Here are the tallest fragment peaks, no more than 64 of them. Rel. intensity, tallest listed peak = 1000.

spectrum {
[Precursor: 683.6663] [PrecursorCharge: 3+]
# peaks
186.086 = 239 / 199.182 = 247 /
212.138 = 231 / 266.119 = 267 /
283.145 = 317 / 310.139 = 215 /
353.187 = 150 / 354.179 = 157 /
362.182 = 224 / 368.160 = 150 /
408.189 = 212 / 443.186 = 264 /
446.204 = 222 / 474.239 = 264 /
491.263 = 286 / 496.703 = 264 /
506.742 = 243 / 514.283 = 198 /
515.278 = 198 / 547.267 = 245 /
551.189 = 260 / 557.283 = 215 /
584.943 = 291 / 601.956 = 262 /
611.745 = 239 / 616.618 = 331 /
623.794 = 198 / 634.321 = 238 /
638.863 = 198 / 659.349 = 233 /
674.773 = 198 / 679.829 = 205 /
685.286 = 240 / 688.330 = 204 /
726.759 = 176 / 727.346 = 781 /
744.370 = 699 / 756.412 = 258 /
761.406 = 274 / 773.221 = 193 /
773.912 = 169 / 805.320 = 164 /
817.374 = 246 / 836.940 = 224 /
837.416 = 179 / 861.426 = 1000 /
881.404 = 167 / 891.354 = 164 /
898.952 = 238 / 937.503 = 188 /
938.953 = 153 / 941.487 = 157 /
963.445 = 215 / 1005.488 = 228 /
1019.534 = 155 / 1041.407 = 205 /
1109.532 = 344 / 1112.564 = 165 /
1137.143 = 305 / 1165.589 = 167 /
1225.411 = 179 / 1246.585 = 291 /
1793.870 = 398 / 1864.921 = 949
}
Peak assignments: 1109.532: y9; 1246.585: y10 +H; 623.794: y10^2; 744.370: y12^2 +LQ; 861.426: y14^2 +AY; 186.086: b2 +AN; 817.374: y13-17^2
Possible identities:
#1 ANAAAYLQHLC(cam)FENEGIK, 0.90
Modified residues: carbamidomethylation on C11
Molecular formula: C90H137N25O28S
Calculated mass: 2047.9786 Da
Cleavages seen: 5 of 17
Protein match: Splicing regulator ARVCF (Arvcf, P98203)
Location: 378-395
Residues the ladder does not order: A1-N2, A5-Y6, L7-Q8, L10-K18

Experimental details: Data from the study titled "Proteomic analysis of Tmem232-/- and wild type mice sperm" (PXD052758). The sample was sourced from Mus musculus. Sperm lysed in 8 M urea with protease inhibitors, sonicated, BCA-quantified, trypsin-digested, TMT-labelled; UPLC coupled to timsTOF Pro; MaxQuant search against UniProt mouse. Sample conditions: material: sperm from caudal epididymis; time: 8 weeks old; multiplexed genotypes: Tmem232 knockout and wild type. Protease used: trypsin. Data acquired on timsTOF Pro. These are deconvoluted peaks, so an ion of higher charge, the precursor included, can appear at its 1+ m/z.